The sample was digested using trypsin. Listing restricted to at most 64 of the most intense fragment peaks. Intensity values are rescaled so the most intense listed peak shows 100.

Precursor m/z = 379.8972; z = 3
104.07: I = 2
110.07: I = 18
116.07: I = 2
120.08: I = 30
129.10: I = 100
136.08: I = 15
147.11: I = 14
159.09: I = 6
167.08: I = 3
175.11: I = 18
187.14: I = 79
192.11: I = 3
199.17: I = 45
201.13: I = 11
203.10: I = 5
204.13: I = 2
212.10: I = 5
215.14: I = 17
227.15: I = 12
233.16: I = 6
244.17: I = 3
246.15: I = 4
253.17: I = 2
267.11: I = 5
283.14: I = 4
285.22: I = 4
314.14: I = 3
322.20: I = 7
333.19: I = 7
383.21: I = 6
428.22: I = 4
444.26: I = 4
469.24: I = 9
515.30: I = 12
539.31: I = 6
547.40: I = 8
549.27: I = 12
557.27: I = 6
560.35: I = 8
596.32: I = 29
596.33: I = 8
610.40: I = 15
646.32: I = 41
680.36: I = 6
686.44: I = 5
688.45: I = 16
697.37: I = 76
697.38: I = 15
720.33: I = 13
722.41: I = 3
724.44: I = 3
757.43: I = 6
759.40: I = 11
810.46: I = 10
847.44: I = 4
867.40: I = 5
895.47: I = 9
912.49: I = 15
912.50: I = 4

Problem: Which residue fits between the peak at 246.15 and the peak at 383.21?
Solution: The interval measures 137.06 and matches histidine (H), residue mass 137.06.

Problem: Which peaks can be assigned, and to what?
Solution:
y(2): 246.15
y(3): 383.21
y(3)^2: 192.11
y(6): 596.33
y(7): 697.37
y(8): 810.46
b(2): 215.14
a(2): 187.14
imm. H: 110.07

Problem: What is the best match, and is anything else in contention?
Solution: TIIITGGVHAR, 99%

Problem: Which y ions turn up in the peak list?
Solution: y2, y3, y6, y7 and y8.